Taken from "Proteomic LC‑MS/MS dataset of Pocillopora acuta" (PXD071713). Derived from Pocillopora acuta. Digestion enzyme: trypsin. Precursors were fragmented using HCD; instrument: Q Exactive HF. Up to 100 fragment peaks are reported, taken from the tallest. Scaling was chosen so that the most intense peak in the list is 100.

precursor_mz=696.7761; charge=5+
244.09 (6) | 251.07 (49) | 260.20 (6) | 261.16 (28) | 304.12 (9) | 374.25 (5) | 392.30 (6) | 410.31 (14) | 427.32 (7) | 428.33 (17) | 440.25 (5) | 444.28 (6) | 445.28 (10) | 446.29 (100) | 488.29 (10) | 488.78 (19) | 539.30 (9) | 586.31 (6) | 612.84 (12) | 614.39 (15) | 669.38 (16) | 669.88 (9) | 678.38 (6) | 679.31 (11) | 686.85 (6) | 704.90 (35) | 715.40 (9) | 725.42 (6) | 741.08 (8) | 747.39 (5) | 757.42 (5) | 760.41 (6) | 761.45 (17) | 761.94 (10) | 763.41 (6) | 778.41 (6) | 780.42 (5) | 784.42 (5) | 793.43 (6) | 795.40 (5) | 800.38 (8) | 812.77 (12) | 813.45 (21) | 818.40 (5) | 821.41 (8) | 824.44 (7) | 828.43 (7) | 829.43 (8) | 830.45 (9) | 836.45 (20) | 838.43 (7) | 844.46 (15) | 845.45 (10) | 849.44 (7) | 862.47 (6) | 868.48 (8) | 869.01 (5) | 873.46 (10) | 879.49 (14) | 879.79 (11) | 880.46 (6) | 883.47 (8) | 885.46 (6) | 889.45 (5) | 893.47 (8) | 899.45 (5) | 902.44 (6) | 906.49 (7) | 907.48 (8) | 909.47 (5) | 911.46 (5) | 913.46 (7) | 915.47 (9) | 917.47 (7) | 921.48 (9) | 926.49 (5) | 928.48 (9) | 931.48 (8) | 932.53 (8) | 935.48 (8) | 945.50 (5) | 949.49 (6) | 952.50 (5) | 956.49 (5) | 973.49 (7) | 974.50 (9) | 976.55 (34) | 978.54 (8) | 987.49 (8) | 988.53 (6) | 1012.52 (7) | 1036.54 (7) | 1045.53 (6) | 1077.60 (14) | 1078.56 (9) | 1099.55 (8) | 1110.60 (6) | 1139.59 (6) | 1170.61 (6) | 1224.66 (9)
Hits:
* LFIGGLNEEASEEDIKNVLAIFTPHQPEKIK (99%)
Precursor mass error: +2.7 ppm
Matched intensity: 33%
Cleavages seen: 17 of 30
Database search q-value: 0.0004
Source protein: RRM domain-containing protein (pdam_00019346, A0A3M6V0W7)
Observed mass: 3478.844 Da
Order taken from the database: L1-F2, L6-N7, S11-V18, P27-K29, I30-K31
Assignments: 260.20: y2 | 261.16: b2 | 374.25: b3 | 440.25: y7++ | 488.29: b5 | 488.78: y8++ | 539.30: y9++ | 612.84: y10++ | 614.39: y5 | 669.38: y11++ | 704.90: y12++ | 715.40: b7 | 725.42: y6-NH3 | 761.45: y13++ | 812.77: y21+++ | 836.45: y22+++ | 844.46: b8 | 862.47: y7-NH3 | 879.49: y7 | 913.46: b25+++ | 973.49: b9 | 976.55: y8 | 1036.54: b19++ | 1077.60: y9 | 1224.66: y10